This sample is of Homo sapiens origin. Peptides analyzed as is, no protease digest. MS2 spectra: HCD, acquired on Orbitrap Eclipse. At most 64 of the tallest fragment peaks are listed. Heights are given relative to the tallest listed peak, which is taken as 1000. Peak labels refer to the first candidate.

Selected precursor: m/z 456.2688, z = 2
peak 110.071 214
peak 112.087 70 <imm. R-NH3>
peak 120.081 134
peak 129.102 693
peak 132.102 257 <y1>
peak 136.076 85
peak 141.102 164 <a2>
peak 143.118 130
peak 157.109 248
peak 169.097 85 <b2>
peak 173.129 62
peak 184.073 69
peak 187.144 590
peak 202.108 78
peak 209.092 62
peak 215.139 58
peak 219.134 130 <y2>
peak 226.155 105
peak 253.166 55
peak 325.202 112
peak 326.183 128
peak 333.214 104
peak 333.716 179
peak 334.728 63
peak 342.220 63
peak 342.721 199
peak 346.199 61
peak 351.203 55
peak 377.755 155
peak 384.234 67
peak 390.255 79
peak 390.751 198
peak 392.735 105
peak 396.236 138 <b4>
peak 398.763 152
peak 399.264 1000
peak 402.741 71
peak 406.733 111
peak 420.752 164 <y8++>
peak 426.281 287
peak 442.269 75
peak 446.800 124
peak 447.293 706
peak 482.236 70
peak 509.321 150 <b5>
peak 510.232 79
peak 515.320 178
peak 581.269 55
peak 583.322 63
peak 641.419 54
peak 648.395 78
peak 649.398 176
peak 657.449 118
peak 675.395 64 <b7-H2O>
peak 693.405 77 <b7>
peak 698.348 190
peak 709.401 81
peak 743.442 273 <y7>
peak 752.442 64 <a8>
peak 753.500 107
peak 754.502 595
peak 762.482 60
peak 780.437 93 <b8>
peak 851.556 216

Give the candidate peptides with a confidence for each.
APARLPSSL [almost certain]

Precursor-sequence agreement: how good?
The expected m/z is 456.2691, making the error -0.6 ppm.